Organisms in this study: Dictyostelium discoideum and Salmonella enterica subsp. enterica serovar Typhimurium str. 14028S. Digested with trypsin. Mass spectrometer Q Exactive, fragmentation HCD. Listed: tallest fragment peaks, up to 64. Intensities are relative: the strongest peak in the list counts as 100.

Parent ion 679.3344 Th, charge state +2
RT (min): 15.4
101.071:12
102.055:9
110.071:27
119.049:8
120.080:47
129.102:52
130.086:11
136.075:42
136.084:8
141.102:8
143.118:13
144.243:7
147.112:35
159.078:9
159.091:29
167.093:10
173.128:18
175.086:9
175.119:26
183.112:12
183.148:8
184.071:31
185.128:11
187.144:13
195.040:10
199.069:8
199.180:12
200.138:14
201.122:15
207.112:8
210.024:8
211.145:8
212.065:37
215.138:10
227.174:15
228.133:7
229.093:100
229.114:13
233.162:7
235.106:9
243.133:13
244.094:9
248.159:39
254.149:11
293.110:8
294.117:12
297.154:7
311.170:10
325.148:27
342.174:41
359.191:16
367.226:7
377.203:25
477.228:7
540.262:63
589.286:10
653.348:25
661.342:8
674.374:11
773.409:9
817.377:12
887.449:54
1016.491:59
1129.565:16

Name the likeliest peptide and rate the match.
NNLESFIYETK
Est. probability: 99%
Other candidates: none found

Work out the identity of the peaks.
229.093 (b2); 540.262 (y4); 1016.491 (y8); 887.449 (y7); 129.102 (y1-H2O); 120.080 (immonium F); 136.075 (immonium Y); 342.174 (b3); 248.159 (y2); 212.065 (b2-NH3); 147.112 (y1); 325.148 (b3-NH3); 377.203 (y3); 653.348 (y5); 359.191 (y3-H2O); 1129.565 (y9); 200.138 (internal-NL-CO); 243.133 (internal-LE); 130.086 (y1-NH3); 215.138 (internal-LE-CO); 102.055 (immonium E); 235.106 (internal-SF); 207.112 (internal-SF-CO); 293.110 (internal-YE); 228.133 (internal-NL)

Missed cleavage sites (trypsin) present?
No missed cleavages.

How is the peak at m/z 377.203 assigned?
The m/z 377.203 peak is y3, meaning the last 3 residues (ETK), charge 1+.